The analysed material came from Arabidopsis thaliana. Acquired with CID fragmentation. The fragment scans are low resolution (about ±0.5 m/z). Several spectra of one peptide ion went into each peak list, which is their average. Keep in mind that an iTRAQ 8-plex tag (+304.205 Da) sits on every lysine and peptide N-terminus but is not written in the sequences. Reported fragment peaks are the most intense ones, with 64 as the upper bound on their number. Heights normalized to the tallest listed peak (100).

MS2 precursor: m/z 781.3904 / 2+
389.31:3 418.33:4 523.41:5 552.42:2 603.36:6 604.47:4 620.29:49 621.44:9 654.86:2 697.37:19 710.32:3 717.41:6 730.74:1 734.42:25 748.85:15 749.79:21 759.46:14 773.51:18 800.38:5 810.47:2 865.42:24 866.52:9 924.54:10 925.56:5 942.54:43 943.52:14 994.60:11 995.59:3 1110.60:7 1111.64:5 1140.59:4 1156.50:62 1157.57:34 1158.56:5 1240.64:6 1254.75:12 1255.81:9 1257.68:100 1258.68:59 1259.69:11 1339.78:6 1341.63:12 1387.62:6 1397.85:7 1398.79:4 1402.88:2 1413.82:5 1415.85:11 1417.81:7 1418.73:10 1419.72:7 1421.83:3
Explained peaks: 523.41 [y(4)], 603.36 [y(5)-NH3], 620.29 [y(5)], 621.44 [y(5) isotope], 697.37 [b(3)], 717.41 [y(6)-NH3], 734.42 [y(6)], 800.38 [a(4)], 810.47 [b(4)-H2O], 865.42 [y(7)], 866.52 [y(7) isotope], 924.54 [b(5)-H2O], 942.54 [b(5)], 943.52 [b(5) isotope], 1110.60 [b(7)], 1111.64 [b(7) isotope], 1156.50 [y(9)], 1157.57 [y(9) isotope], 1387.62 [b(9)]
Rank 1: TYQMNPANYR
Reliability: secure, 99%
Other possibilities: nothing close
Formula: C61[13C]7H104N19[15N]O20S; Monoisotopic mass: 1560.7662 Da; Intensity explained: 47%; From protein: Delta-aminolevulinic acid dehydratase 1, chloroplastic (HEMB1, Q9SFH9)